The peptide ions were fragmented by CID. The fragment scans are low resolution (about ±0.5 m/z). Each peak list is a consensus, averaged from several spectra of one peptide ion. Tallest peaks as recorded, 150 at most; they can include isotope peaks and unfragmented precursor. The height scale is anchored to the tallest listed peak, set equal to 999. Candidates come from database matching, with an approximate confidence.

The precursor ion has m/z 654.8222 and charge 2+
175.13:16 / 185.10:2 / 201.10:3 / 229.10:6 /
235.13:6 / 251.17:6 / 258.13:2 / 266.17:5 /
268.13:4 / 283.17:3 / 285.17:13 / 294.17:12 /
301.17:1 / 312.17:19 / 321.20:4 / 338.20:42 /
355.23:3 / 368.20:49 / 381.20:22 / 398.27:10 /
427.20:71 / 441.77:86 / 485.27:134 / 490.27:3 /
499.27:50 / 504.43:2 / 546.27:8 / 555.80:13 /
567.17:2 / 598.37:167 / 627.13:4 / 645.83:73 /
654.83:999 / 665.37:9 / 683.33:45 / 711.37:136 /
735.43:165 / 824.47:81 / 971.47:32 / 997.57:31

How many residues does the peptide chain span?
A total of 10 residues.

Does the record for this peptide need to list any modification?
Modified: yes (cyclisation to pyroglutamate on Q1).

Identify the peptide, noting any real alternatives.
1) Q[-17.0265]SLDFHLFYR (99%)

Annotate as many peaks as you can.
[(175.13, "y1"), (294.17, "b3-H2O"), (312.17, "b3"), (321.20, "y2-NH3"), (338.20, "y2"), (368.20, "y5^2"), (427.20, "b4"), (441.77, "y6^2"), (485.27, "y3"), (499.27, "y7^2"), (546.27, "a5"), (555.80, "y8^2"), (598.37, "y4"), (645.83, "p-H2O^2"), (683.33, "a6"), (711.37, "b6"), (735.43, "y5"), (824.47, "b7"), (971.47, "b8"), (997.57, "y7")]